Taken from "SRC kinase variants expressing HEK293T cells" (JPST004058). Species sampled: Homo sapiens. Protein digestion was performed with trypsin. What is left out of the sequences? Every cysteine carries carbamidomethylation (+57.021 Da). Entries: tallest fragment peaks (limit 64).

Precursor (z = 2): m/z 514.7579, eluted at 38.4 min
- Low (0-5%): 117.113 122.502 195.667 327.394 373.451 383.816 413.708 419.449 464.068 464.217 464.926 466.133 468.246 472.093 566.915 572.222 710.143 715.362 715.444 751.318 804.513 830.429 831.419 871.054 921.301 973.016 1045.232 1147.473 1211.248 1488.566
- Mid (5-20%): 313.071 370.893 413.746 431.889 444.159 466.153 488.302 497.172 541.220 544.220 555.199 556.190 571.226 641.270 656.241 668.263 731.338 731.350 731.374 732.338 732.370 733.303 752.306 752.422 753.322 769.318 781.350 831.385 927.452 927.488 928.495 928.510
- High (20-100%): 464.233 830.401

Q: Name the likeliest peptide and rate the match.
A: TPVY[Phospho]DLLK
Match confidence: almost certain

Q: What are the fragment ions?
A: 464.233 is y7++, 488.302 is y4, 656.241 is b5, 731.338 is y5, 751.318 is b6-H2O, 769.318 is b6, 781.350 is internal-PVY[Phospho]DLL, 830.401 is y6, 927.452 is y7

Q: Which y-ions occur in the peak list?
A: y4, y5, y6 and y7.

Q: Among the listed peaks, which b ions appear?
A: b5 and b6.